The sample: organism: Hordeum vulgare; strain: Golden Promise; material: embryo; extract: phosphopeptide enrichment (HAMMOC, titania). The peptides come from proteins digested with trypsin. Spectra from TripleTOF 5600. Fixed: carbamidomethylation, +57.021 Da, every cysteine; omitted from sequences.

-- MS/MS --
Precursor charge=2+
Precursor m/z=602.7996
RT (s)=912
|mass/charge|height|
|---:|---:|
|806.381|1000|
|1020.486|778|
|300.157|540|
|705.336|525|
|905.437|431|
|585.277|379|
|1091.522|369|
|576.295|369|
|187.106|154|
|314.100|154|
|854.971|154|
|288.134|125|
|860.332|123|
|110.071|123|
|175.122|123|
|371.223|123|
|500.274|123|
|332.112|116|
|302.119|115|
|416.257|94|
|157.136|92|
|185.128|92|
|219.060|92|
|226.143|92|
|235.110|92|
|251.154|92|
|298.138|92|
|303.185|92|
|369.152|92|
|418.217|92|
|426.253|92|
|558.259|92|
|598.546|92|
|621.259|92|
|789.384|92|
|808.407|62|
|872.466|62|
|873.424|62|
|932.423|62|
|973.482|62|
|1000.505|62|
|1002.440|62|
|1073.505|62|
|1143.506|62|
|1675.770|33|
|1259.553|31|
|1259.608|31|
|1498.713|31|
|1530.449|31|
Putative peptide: LADVTECLAGR, probable, 90%
Mods: only the fixed ones | Calculated mass: 1203.5918 Da | Matched intensity: 59% | Cleavages seen: 10 of 10 | Measured neutral mass: 1203.585 Da
Fragment matches:
- 157.136: a2
- 175.122: y1
- 185.128: b2
- 300.157: b3
- 303.185: y3
- 416.257: y4
- 500.274: b5
- 576.295: y5
- 705.336: y6
- 806.381: y7
- 905.437: y8
- 973.482: b9
- 1020.486: y9
- 1073.505: y10-18
- 1091.522: y10